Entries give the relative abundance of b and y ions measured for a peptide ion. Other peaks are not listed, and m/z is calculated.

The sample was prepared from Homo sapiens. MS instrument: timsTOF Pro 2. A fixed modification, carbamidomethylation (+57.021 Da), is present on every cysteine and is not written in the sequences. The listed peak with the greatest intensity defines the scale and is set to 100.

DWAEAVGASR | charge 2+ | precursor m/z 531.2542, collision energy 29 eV
262.15	21	y2
302.11	48	b2
333.19	29	y3
373.15	37	b3
390.21	36	y4
489.28	53	y5
502.19	17	b4
560.32	39	y6
573.23	39	b5
672.30	3	b6
689.36	89	y7
760.39	100	y8

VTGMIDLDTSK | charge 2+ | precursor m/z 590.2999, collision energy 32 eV
335.19	54	y3
389.19	32	b4
450.22	65	y4
502.27	100	b5
563.30	65	y5
617.30	40	b6
678.33	56	y6
791.41	34	y7
922.46	15	y8
979.48	50	y9
1080.52	75	y10

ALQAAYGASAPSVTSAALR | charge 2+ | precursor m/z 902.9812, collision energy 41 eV
288.20	7	y2
313.19	50	b3
359.24	3	y3
384.22	47	b4
430.28	19	y4
455.26	68	b5
517.31	9	y5
618.32	75	b6
618.36	29	y6
675.35	39	b7
717.43	3	y7
746.38	56	b8
804.46	9	y8
833.42	14	b9
901.51	100	y9
904.45	19	b10
972.55	55	y10
1059.58	40	y11
1130.62	22	y12
1187.61	14	b13
1187.64	26	y13
1350.70	20	y14
1421.74	12	y15

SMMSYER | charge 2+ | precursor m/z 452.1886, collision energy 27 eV
304.16	9	y2
350.12	11	b3
467.22	16	y3
554.26	36	y4
685.30	100	y5
816.34	7	y6

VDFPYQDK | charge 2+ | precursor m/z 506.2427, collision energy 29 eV
215.10	17	b2
262.14	8	y2
362.17	10	b3
390.20	14	y3
459.22	12	b4
553.26	39	y4
622.29	9	b5
650.31	100	y5
797.38	33	y6
912.41	24	y7

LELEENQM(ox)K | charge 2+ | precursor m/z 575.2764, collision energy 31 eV
243.13	33	b2
294.15	28	y2
356.22	18	b3
422.21	48	y3
485.26	28	b4
536.25	34	y4
665.29	27	y5
728.35	30	b6
794.33	48	y6
907.42	100	y7

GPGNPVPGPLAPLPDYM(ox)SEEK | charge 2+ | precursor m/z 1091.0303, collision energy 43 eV
326.15	51	b4
492.23	100	y4
522.27	93	b6
619.32	100	b7
802.33	62	y6
886.48	91	b10
957.52	49	b11
1014.41	22	y8
1167.65	51	b13
1659.79	56	y15

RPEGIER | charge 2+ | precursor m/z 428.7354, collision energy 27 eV
304.16	82	y2
440.23	46	b4
474.27	84	y4
553.31	67	b5
603.31	39	y5
682.35	79	b6
700.36	100	y6